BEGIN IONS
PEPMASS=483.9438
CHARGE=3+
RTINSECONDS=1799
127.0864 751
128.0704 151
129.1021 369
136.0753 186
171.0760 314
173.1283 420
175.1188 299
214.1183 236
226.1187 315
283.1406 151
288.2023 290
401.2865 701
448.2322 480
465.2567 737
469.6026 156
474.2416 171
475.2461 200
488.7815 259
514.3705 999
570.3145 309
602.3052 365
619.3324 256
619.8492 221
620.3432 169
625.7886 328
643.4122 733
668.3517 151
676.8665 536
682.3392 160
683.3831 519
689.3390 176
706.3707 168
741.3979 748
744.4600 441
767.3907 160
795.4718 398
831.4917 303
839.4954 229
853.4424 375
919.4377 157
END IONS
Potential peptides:
1. RYQK(+43.01)STELLIR, fairly confident
Error: -0.3 ppm
Intensity explained: 37%
Cleavages seen: 8 of 10
Neutral mass: 1448.810 Da
Order taken from the database: R1-Q3
Fragment ions: 136.0753 = imm. Y; 175.1188 = y1; 288.2023 = y2; 401.2865 = y3; 448.2322 = b3; 514.3705 = y4; 602.3052 = b4-NH3; 619.3324 = b4; 643.4122 = y5; 689.3390 = b5-NH3; 744.4600 = y6; 831.4917 = y7

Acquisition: This sample is of Homo sapiens origin. The digestion used trypsin. Fragment spectra were generated by HCD and measured on Orbitrap Exploris 480.